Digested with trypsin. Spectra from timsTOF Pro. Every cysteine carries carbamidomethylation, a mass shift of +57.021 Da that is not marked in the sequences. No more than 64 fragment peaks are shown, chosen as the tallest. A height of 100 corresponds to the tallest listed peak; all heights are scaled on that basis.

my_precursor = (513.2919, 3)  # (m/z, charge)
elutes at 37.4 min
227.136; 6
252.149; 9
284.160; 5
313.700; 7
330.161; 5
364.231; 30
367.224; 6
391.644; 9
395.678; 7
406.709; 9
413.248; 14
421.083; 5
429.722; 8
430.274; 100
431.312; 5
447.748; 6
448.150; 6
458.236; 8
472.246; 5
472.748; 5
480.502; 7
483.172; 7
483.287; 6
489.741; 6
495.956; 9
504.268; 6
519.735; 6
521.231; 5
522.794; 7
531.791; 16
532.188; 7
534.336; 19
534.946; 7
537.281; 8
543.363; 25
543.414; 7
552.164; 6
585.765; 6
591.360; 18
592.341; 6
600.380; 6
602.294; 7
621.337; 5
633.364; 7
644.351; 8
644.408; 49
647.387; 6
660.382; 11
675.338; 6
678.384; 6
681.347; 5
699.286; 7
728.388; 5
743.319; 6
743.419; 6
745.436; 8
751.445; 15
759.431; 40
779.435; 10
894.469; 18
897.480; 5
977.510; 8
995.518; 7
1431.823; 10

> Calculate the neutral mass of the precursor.
1536.854 Da; that is (m/z − 1.00728) times 3.

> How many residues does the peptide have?
Number of residues: 15.

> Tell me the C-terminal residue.
Arginine, i.e. R.

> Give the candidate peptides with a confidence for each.
IHILGGSTDTIAALR (0.99)

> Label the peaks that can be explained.
y4+ = 430.274 | y6+ = 644.408 | y7+ = 759.431 | b3+ = 364.231 | y5+ = 543.363 | b5+ = 534.336 | b6+ = 591.360 | b9+ = 894.469 | a8+ = 751.445 | y4-NH3+ = 413.248 | b7-H2O+ = 660.382 | b8+ = 779.435 | b10-H2O+ = 977.510 | y13++ = 644.351 | b10+ = 995.518 | y6-H2O++ = 313.700 | b7+ = 678.384

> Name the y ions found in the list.
y4, y5, y6, y7 and y13.